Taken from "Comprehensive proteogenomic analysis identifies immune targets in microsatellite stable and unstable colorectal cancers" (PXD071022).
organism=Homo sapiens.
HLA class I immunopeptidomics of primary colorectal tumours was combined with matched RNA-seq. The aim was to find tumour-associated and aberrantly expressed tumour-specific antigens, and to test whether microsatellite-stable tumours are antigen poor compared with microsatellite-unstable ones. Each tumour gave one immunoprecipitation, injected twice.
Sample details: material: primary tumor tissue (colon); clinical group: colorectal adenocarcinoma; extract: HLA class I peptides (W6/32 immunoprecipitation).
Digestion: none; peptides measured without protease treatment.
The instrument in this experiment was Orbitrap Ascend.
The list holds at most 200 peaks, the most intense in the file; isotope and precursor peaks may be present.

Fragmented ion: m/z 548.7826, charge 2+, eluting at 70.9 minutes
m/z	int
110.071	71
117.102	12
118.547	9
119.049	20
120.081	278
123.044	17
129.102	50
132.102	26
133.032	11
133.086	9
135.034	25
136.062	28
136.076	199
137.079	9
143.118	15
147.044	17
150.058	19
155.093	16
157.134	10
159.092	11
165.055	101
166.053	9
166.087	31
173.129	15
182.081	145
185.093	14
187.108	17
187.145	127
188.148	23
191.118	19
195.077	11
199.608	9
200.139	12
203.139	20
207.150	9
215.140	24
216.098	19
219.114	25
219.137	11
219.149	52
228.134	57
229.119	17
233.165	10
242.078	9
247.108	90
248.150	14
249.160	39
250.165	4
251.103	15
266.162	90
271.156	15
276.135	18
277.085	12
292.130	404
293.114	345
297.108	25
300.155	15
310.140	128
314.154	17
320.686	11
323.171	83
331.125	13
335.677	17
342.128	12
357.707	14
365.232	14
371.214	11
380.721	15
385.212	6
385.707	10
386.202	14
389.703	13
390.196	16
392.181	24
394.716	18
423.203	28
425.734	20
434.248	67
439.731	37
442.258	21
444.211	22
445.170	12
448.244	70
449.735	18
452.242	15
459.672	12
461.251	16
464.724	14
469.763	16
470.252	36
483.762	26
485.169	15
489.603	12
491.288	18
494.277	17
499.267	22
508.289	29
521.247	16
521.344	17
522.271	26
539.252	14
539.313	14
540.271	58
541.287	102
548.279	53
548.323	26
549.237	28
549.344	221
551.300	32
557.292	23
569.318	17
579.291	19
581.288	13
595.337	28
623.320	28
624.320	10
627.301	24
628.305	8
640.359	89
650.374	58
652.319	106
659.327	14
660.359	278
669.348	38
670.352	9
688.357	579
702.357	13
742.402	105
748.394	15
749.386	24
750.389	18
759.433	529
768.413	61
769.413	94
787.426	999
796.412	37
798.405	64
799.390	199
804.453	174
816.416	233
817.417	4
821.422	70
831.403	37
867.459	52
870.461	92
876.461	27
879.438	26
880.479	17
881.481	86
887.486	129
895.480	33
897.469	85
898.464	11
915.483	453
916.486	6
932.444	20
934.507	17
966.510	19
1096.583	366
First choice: HKGFAFVQY (99%)
PTMs: none | Mass error: +0.4 ppm | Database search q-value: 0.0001
Identified fragments:
| m/z | ion |
|---|---|
| 787.43 | b7 |
| 688.36 | b6 |
| 759.43 | a7 |
| 915.48 | b8 |
| 292.13 | y2-H2O |
| 293.11 | y2-NH3 |
| 660.36 | a6 |
| 120.08 | imm F |
| 136.08 | imm Y |
| 182.08 | y1 |
| 887.49 | a8 |
| 310.14 | y2 |
| 541.29 | b5 |
| 769.41 | b7-H2O |
| 266.16 | b2 |
| 897.47 | b8-H2O |
| 110.07 | imm H |
| 540.27 | precursor-NH3++ |
| 228.13 | int. VQ |
| 831.40 | y7 |
| 470.25 | b4 |
| 423.20 | int. GFAF |
| 219.11 | int. FA |
| 392.18 | y3-NH3 |
| 442.26 | a4 |
| 191.12 | int. FA-CO |
| 449.74 | b8-NH3++ |
| 276.14 | int. GFA |
| 335.68 | b6-H2O++ |
| 452.24 | b4-H2O |
| 539.25 | y4-NH3 |
| 248.15 | b2-H2O |
| 200.14 | int. VQ-CO |
| 385.71 | b7-NH3++ |
| 137.08 | imm Y isotope |
| 916.49 | b8 isotope |
| 385.21 | b7-H2O++ |